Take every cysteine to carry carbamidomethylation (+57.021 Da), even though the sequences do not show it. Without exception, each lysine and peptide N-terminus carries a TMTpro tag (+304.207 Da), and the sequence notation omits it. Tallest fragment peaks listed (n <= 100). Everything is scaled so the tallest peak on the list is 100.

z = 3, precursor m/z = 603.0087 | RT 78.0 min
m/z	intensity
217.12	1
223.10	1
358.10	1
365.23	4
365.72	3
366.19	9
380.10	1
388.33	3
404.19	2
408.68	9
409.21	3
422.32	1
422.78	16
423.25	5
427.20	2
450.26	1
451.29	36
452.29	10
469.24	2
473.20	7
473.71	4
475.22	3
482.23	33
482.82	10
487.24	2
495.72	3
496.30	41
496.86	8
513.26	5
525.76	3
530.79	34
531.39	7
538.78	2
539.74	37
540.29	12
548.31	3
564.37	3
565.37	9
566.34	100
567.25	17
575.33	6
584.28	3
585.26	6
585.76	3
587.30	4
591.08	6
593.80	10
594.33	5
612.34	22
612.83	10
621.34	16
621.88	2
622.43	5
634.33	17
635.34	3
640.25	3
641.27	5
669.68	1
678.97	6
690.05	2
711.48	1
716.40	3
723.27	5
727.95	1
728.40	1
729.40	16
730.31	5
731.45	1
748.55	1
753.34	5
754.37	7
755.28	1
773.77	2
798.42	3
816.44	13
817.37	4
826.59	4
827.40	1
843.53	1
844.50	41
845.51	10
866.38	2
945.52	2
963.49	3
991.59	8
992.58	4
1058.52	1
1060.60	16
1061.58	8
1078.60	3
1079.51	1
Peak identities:
y1 +K	451.29
y2 +D	566.34
y3 +Y	729.40
y3^2	365.23
y4 +S	816.44
y4^2	408.68
y5 +F	963.49
y5^2	482.23
y6^2 +I	538.78
y7^2 +P	587.30
b3 +VTE	634.33
b4^2 +P	366.19
b5 +I	844.50
b5^2	422.78
b6 +F	991.59
b6^2	496.30
b7 +S	1078.60
b7^2	539.74
b8^2 +Y	621.34
b9^2 +D	678.97
y2-H2O	548.31
y4-H2O	798.42
b7-H2O	1060.60
b7-H2O^2	530.79
b8-H2O^2	612.34
y1 13C	452.29
y2 13C	567.25
b3 13C	635.34
y3 13C	730.31
y4 13C	817.37
b5 13C	845.51
b6 13C	992.58
b7-H2O 13C	1061.58
b7 13C	1079.51
Best candidate: VTEPIFSYDK
Match confidence: very high
Modified residues: only the fixed ones
Molecular formula: C72[13C]14H133N13[15N]4O24
Share of listed intensity explained: 73%
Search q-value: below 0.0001
Measured neutral mass: 1806.004 Da
Residues whose order the peaks leave open: V1-E3

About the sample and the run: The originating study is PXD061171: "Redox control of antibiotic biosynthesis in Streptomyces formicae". Biological source: Streptomyces formicae. Sample details: material: whole-cell biomass; medium: SFM agar; time: 5 days growth. Proteolysis was carried out with trypsin. Data were collected with CID fragmentation on Orbitrap Eclipse. Expect fragment mass errors of up to 0.5 m/z.